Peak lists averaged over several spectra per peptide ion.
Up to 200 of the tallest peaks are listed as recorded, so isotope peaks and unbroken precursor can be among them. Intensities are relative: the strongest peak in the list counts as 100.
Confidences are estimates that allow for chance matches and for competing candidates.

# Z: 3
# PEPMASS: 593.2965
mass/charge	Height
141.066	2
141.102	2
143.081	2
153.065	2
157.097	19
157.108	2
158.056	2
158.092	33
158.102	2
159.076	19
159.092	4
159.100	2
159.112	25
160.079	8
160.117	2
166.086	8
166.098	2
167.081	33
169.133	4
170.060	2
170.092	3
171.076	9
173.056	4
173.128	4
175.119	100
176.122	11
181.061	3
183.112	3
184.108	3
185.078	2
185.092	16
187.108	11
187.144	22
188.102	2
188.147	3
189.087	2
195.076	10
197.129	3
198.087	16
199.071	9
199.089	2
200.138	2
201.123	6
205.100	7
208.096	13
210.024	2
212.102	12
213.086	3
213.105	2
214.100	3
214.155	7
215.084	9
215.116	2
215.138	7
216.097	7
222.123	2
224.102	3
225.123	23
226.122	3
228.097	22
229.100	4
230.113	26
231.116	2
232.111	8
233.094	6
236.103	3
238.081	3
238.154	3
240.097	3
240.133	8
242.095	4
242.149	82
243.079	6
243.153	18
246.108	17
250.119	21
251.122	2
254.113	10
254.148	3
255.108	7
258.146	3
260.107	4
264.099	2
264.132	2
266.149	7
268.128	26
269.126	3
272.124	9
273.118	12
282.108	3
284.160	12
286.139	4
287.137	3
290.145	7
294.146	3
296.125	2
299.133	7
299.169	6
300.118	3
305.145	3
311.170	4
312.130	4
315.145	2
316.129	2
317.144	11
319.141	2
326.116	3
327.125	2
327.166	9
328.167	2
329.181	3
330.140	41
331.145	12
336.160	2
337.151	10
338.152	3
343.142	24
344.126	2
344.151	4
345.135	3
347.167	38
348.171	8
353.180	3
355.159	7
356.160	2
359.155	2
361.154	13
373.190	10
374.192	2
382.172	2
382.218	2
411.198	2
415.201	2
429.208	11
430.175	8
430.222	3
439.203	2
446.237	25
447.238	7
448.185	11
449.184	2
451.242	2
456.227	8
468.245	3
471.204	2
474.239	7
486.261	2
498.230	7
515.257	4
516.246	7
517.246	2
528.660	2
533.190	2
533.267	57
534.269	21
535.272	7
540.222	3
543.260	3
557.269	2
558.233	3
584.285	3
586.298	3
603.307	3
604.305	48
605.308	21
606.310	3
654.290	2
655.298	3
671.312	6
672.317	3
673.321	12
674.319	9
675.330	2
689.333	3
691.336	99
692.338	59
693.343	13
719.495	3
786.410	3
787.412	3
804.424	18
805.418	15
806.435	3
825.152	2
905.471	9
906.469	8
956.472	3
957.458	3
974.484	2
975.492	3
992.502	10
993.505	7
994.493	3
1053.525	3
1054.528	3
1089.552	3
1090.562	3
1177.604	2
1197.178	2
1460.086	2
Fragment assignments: [(175.119, "y1"), (691.336, "y7"), (242.149, "b2"), (692.338, "y7 iso1"), (533.267, "y5"), (604.305, "y6"), (330.140, "y3-NH3"), (347.167, "y3"), (158.092, "y1-NH3"), (167.081, "internal SP-H2O"), (230.113, "internal TQ"), (268.128, "internal PST-H2O"), (159.112, "internal SV-CO"), (446.237, "y4"), (343.142, "internal QMT-H2O"), (225.123, "b2-NH3"), (187.144, "internal TL-CO"), (228.097, "internal SAS-H2O"), (534.269, "y5 iso1"), (605.308, "y6 iso1"), (159.076, "internal SA"), (157.097, "internal VG"), (804.424, "y8"), (243.153, "b2 iso1"), (246.108, "internal SAS"), (198.087, "internal QS-H2O"), (185.092, "internal SP"), (805.418, "y8 iso1"), (693.343, "y7 iso2"), (361.154, "internal QMT"), (212.102, "internal TQ-H2O"), (673.321, "y7-H2O"), (273.118, "y2-NH3"), (331.145, "y3-NH3 iso1"), (429.208, "y4-NH3"), (317.144, "internal TQS"), (448.185, "internal MTQS"), (187.108, "internal SV"), (176.122, "y1 iso1"), (373.190, "b3"), (992.502, "y10"), (254.113, "internal SPS-H2O"), (272.124, "internal SPS"), (215.084, "internal MT-H2O"), (905.471, "y9"), (171.076, "internal ST-H2O"), (674.319, "y7-H2O iso1"), (240.133, "internal ASV-H2O"), (232.111, "internal QM-CO"), (906.469, "y9 iso1"), (456.227, "b4-H2O"), (348.171, "y3 iso1"), (516.246, "y5-NH3"), (993.505, "y10 iso1"), (216.097, "internal QS"), (299.133, "internal TQS-H2O"), (205.100, "internal MT-CO"), (447.238, "y4 iso1"), (215.138, "internal TL"), (214.155, "a2"), (474.239, "b4"), (290.145, "y2"), (535.272, "y5 iso2"), (233.094, "internal MT"), (671.312, "b6-H2O"), (201.123, "internal LS"), (344.151, "internal QMT-H2O iso1"), (286.139, "internal PST"), (173.128, "internal LS-CO"), (229.100, "internal SAS-H2O iso1"), (260.107, "internal QM"), (173.056, "internal GD"), (159.092, "y1-NH3 iso1"), (515.257, "y5-H2O"), (672.317, "b6-H2O iso1"), (258.146, "internal ASV"), (1089.552, "y11"), (197.129, "internal TL-H2O"), (1090.562, "y11 iso1"), (586.298, "y6-H2O"), (689.333, "b6"), (188.147, "internal TL-CO iso1"), (994.493, "y10 iso2"), (606.310, "y6 iso2"), (183.112, "internal LS-H2O"), (584.285, "b5-H2O"), (806.435, "y8 iso2"), (269.126, "internal PST-H2O iso1"), (226.122, "b2-NH3 iso1"), (359.155, "internal SVGD"), (189.087, "internal ST"), (374.192, "b3 iso1"), (486.261, "internal PSTLS"), (517.246, "y5-NH3 iso1"), (188.102, "internal QS-CO"), (675.330, "y7-H2O iso2"), (199.089, "internal QS-H2O iso1"), (213.105, "internal TQ-H2O iso1"), (157.108, "y1-H2O"), (231.116, "internal TQ iso1"), (449.184, "internal MTQS iso1"), (141.066, "internal SA-H2O"), (160.117, "internal SV-CO iso1")]
First choice: IQMTQSPSTLSASVGDR (99%)
PTMs: none
Theoretical neutral mass: 1776.8676 Da
Backbone bonds with an ion: 14 of 16
Order not fixed by the main ion series: I1-Q2, Q5-S6

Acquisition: Fragment ions were generated by HCD.